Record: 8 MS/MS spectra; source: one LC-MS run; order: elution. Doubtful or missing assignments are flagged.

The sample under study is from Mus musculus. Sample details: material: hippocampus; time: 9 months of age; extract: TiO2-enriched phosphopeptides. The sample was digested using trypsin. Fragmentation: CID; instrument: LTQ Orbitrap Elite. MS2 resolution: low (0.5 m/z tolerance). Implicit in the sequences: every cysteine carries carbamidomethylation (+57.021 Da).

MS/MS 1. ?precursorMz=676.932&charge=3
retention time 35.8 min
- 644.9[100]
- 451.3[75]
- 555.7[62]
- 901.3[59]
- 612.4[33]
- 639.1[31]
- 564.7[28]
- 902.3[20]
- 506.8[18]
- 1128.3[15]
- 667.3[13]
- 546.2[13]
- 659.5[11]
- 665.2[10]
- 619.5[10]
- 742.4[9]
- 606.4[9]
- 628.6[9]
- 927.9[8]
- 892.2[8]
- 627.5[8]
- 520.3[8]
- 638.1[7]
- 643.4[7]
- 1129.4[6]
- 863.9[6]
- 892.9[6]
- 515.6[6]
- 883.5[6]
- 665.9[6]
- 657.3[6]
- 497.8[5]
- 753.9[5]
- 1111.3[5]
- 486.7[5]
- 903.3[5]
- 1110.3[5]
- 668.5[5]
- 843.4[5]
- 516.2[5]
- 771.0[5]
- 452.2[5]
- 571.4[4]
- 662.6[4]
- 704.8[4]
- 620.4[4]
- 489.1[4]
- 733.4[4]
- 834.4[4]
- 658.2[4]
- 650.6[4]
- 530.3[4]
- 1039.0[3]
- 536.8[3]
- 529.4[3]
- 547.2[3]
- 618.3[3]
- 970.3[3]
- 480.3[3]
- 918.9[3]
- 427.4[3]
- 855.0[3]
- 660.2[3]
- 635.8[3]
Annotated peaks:
489.1: y5
546.2: y6
901.3: y9
451.3: y9^2
486.7: y10^2
530.3: y11^2
970.3: b8
1128.3: b10
564.7: b10^2
742.4: b13^2
892.2: b17^2
480.3: b9-H3PO4^2
515.6: b10-H3PO4^2
555.7: b10-H2O^2
628.6: b12-H3PO4^2
843.4: b17-H3PO4^2
927.9: b18^2 or y18-H2O^2
547.2: y6+i
902.3: y9+i
1129.4: b10+i
Leading candidate: RES[Phospho]DESGESAPEEGGEGAR [likely, 70%]; RESDES[Phospho]GESAPEEGGEGAR [long shot, 25%]
Observed mass: 2027.774 Da

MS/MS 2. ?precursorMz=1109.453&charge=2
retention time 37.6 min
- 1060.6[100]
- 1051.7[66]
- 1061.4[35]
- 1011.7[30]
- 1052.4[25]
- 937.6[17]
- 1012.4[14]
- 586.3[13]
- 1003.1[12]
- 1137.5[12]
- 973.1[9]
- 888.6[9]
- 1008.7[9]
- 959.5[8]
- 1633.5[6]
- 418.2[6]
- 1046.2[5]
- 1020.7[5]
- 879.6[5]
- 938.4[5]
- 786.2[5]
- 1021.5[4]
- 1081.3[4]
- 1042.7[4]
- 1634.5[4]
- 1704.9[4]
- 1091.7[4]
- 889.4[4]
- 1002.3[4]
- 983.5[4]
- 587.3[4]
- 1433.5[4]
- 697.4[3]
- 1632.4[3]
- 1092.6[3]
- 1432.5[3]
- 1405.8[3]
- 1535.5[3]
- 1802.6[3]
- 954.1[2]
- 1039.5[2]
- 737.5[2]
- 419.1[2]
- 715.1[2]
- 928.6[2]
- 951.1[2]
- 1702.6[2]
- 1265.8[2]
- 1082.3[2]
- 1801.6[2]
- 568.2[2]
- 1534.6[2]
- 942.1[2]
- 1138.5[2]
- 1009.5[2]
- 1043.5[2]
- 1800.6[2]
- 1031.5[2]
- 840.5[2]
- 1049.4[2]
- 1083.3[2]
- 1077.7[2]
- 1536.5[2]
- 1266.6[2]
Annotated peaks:
418.2: y4
586.3: y6
715.1: y7
1137.5: y11
937.6: y18^2
973.1: y19^2
1008.7: y20^2
1081.3: b11
1632.4: b16
1800.6: b18
568.2: y6-H2O
697.4: y7-H2O
1039.5: y11-H3PO4
1536.5: y15-H3PO4
959.5: y20-H3PO4^2
983.5: b11-H3PO4
1534.6: b16-H3PO4
1702.6: b18-H3PO4
888.6: y18-H3PO4^2 or y17^2
1060.6: prec-H3PO4^2
419.1: y4+i
587.3: y6+i
1082.3: b11+i
1138.5: y11+i
1801.6: b18+i
Leading candidate: SDAAPAASDS[Phospho]KPSS[Phospho]AEPAPSSK [long shot, 30%]; SDAAPAAS[Phospho]DSKPSS[Phospho]AEPAPSSK [long shot, 25%]; SDAAPAASDS[Phospho]KPS[Phospho]SAEPAPSSK [long shot, 25%]; SDAAPAAS[Phospho]DSKPS[Phospho]SAEPAPSSK [long shot, 15%]
Observed mass: 2216.891 Da

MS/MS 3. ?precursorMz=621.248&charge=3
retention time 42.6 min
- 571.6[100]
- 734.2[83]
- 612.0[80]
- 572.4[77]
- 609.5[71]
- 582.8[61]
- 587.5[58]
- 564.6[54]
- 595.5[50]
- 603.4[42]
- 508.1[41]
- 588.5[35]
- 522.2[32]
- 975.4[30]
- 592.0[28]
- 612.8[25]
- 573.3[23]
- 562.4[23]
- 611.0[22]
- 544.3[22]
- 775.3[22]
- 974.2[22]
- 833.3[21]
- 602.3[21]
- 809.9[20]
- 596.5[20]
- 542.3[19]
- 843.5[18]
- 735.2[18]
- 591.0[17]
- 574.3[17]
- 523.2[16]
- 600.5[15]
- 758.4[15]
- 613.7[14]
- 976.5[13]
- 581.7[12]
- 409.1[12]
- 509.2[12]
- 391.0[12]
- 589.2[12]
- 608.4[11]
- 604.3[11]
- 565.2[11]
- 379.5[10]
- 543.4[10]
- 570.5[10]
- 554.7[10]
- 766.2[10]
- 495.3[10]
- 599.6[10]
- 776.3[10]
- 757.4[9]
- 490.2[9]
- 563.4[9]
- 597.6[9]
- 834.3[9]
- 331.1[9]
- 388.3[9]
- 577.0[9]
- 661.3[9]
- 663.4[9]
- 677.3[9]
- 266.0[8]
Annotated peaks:
331.1: y3
661.3: y6
775.3: y7
974.2: b9
544.3: b10^2
495.3: b10-H3PO4^2
757.4: b14-H2O^2 or y7-H2O
776.3: y7+i
Leading candidate: SASS[Phospho]DTSEELNSQDSPK [long shot, 30%]; SAS[Phospho]SDTSEELNSQDSPK [long shot, 25%]; S[Phospho]ASSDTSEELNSQDSPK [long shot, 20%]; SASSDT[Phospho]SEELNSQDSPK [long shot, 5%]
Observed mass: 1860.722 Da

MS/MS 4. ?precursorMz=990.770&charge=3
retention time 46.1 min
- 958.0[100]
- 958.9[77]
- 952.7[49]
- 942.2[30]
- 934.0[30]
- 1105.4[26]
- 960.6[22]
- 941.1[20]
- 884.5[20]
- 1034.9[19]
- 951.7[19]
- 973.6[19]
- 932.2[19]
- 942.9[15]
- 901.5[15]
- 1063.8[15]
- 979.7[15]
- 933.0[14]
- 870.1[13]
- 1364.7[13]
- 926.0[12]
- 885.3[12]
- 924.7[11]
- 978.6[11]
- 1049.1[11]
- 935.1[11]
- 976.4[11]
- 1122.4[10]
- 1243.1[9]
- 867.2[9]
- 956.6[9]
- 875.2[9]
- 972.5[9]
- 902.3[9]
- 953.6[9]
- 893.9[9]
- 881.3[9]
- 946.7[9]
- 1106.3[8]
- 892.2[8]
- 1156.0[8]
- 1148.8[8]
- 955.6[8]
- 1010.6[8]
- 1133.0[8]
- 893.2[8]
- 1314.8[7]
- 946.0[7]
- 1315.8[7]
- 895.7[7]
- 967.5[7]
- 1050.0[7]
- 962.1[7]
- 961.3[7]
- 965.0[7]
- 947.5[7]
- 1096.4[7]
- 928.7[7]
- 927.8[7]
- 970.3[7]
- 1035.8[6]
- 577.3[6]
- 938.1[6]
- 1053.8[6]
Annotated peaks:
577.3: y5
870.1: y15^2
1063.8: y19^2
867.2: y23^3
884.5: b17^2
978.6: b19^2
942.2: b26^3
926.0: b18-H2O^2
1148.8: b22-H3PO4^2
958.0: prec-H3PO4^3
Leading candidate: AVSNDNEDTNGDGVHEITSRDS[Phospho]PVHPK [likely, 70%]; AVSNDNEDTNGDGVHEITS[Phospho]RDSPVHPK [long shot, 15%]; AVSNDNEDTNGDGVHEIT[Phospho]SRDSPVHPK [long shot, 5%]
Observed mass: 2969.288 Da

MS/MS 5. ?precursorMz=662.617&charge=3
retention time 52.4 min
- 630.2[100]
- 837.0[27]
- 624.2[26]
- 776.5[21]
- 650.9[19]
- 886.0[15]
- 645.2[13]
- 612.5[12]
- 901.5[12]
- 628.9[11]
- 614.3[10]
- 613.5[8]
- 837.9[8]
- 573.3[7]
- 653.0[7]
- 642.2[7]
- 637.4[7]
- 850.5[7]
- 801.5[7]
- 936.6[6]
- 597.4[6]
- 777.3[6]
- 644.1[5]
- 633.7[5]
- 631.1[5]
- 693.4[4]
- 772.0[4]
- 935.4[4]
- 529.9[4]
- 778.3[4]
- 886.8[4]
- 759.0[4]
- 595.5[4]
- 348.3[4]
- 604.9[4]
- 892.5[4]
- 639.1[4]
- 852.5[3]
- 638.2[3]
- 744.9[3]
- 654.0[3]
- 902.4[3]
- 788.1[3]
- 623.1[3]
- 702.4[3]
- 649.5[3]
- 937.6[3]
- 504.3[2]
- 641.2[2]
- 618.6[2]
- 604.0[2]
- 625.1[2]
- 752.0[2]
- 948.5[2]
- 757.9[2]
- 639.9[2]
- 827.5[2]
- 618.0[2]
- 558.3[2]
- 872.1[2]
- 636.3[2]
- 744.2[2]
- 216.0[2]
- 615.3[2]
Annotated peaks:
901.5: y15^2
935.4: b8
637.4: b12-H3PO4^2
630.2: prec-H3PO4^3
Leading candidate: IASETHS[Phospho]EGSEYEELPK [toss-up, 45%]; IASETHSEGS[Phospho]EYEELPK [toss-up, 40%]; IASET[Phospho]HSEGSEYEELPK [long shot, 5%]; IAS[Phospho]ETHSEGSEYEELPK [long shot, 5%]
Observed mass: 1984.829 Da

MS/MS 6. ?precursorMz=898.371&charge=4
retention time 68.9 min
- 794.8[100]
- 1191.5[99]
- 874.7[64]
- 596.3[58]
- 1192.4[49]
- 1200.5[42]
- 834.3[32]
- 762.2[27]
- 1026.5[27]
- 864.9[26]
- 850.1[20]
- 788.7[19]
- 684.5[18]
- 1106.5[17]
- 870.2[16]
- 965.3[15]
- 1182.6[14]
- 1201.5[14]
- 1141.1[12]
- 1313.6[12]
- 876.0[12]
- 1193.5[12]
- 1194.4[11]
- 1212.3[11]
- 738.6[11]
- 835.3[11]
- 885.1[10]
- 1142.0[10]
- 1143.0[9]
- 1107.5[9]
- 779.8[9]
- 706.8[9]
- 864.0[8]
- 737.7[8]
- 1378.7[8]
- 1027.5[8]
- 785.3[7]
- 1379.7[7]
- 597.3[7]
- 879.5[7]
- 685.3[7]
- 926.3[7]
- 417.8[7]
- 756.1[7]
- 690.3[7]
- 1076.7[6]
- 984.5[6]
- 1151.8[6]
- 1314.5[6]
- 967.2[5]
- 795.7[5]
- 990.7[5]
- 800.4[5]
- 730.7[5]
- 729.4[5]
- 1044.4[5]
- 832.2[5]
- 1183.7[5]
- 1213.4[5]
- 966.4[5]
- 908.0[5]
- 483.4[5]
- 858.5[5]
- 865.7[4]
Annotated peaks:
834.3: y7
417.8: y7^2
965.3: y8
483.4: y8^2
1191.5: y10
596.3: y10^2
690.3: y12^2
990.7: b19^2
1026.5: b20^2
1106.5: b21^2
1200.5: b23^2
1313.6: b25^2
966.4: y8+i
1192.4: y10+i
Leading candidate: GPSS[Phospho]QEDESGGLEDSPDRGACSTPEMPQFESVK [long shot, 30%]; GPS[Phospho]SQEDESGGLEDSPDRGACSTPEMPQFESVK [long shot, 25%]; GPSSQEDESGGLEDS[Phospho]PDRGACSTPEMPQFESVK [long shot, 15%]; GPSSQEDES[Phospho]GGLEDSPDRGACSTPEMPQFESVK [long shot, 15%]
Observed mass: 3589.455 Da

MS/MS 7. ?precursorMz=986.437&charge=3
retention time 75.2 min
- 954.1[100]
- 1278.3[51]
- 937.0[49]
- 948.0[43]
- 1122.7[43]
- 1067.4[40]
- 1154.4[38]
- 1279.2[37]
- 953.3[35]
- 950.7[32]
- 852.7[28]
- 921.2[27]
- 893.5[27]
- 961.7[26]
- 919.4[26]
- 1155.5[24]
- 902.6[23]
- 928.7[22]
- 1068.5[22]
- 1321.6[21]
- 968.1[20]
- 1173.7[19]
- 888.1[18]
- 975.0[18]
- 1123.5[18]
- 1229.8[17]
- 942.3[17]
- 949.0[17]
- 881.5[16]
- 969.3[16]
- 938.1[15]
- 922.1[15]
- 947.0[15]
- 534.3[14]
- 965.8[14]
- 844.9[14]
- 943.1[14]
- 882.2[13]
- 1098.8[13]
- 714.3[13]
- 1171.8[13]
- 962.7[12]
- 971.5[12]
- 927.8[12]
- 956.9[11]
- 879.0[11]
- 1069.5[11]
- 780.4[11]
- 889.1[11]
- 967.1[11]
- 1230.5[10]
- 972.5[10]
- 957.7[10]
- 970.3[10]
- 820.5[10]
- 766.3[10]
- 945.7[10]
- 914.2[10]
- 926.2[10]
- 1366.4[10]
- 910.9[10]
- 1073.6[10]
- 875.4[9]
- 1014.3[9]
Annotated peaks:
766.3: y8
1067.4: y11
1154.4: y12
1122.7: y20^2
1229.8: y22^2
1278.3: y23^2
714.3: b7
902.6: b15^2
947.0: y18-H3PO4^2
937.0: b16-H2O^2
945.7: b17-H3PO4^2 or b16^2
1321.6: y24^2 or b25-H3PO4^2
954.1: prec-H3PO4^3
1068.5: y11+i
1155.5: y12+i
Leading candidate: SDISPLTPRES[Phospho]S[Phospho]PLYSPGFSDSTSAAK [likely, 65%]; SDISPLTPRESS[Phospho]PLYS[Phospho]PGFSDSTSAAK [long shot, 5%]; SDISPLTPRESS[Phospho]PLY[Phospho]SPGFSDSTSAAK [long shot, 5%]
Observed mass: 2956.289 Da

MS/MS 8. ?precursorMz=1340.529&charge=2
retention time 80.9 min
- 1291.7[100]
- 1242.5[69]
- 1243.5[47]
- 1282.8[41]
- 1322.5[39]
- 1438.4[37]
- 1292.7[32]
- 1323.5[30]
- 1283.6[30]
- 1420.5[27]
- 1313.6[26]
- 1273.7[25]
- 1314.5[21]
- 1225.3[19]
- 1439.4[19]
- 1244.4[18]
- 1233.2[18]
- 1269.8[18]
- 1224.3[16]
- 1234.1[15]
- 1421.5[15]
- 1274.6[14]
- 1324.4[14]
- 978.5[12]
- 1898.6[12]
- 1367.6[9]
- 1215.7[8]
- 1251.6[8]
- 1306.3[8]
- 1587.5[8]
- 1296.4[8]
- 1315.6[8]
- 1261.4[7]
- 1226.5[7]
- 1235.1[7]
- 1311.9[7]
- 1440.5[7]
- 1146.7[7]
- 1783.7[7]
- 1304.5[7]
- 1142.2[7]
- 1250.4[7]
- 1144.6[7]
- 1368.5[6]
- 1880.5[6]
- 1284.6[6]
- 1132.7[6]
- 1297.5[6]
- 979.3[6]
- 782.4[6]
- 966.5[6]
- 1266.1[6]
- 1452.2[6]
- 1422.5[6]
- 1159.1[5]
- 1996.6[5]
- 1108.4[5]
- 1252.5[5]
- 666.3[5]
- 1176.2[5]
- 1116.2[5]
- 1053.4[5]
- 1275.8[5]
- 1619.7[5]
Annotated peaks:
782.4: y7
978.5: y9
1242.5: y11
1313.6: y12
1996.6: y18
1367.6: b12
1438.4: b13
1144.6: y11-H3PO4
1215.7: y12-H3PO4
1296.4: y12-NH3
666.3: b6-H2O
966.5: b9-H2O
1053.4: b10-H3PO4
1420.5: b13-H2O
1116.2: b21-H3PO4^2
1233.2: b23-H3PO4^2
1898.6: b17 or y18-H3PO4
1291.7: prec-H3PO4^2
979.3: y9+i
1243.5: y11+i
1297.5: y12-NH3+i
1314.5: y12+i
1368.5: b12+i
1439.4: b13+i
Leading candidate: EKEPAEGNES[Phospho]SEAPS[Phospho]PVNAMNSFV [likely, 70%]; EKEPAEGNESS[Phospho]EAPS[Phospho]PVNAMNSFV [long shot, 20%]
Observed mass: 2679.043 Da